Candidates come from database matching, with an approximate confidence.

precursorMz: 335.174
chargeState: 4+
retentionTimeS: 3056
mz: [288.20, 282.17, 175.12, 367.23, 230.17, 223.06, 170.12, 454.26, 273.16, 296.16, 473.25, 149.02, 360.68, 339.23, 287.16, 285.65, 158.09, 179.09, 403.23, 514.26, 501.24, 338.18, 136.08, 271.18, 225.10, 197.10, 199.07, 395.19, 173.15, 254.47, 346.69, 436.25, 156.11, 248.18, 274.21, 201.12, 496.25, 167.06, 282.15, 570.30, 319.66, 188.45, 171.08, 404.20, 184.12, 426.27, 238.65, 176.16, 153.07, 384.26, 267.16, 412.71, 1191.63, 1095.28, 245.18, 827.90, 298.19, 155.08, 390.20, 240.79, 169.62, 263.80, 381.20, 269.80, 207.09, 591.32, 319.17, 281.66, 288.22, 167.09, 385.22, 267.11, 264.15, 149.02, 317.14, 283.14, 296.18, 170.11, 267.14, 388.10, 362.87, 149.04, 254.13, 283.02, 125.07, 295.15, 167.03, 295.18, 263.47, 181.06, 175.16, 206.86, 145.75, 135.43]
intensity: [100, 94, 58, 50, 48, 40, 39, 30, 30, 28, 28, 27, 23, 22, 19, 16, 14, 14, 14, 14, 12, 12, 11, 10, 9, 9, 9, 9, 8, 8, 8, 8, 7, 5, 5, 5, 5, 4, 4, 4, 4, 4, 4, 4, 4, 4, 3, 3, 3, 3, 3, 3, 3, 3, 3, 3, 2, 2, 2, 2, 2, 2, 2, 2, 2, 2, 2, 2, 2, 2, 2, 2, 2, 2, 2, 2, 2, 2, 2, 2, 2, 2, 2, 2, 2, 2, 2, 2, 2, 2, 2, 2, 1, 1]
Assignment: [TMT6plex]-HSHESQDLR 0.99
PTMs: a TMT 6/10/11-plex tag on the N-terminus | Molecular formula: C52[13C]4H89N18[15N]O19 | Calculated monoisotopic mass: 1336.6687 Da | Share of listed intensity explained: 49% | Backbone bonds with an ion: 8 of 8 | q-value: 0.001 | Organism: Homo sapiens | Precursor neutral mass: 1336.667 Da | Residues the ladder does not order: none
Ions assigned:
- 288.20: y2
- 175.12: y1
- 367.23: b1
- 230.17: tag ion
- 454.26: b2
- 296.16: b3++
- 360.68: b4++
- 339.23: a1
- 287.16: b3-H2O++
- 158.09: y1-NH3
- 403.23: y3
- 514.26: y4-NH3
- 271.18: y2-NH3
- 225.10: int SH
- 197.10: int SH-CO
- 395.19: b5-H2O++
- 436.25: b2-H2O
- 404.20: b5++
- 184.12: b1++
- 426.27: a2
- 240.79: b4+++
- 269.80: b5+++
- 207.09: int SH-H2O
- 591.32: b3
- 385.22: y3-H2O
- 267.11: int HE

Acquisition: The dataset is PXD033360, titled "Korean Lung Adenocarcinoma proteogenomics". The sample derives from Homo sapiens. The sample: material: lung tissue; clinical group: never-smoker lung adenocarcinoma without EGFR or ALK alteration; extract: tryptic peptides, high-pH reversed-phase fraction, global proteome; fraction: 9. Peptides were generated by digestion with trypsin. Instrument: Q Exactive, HCD.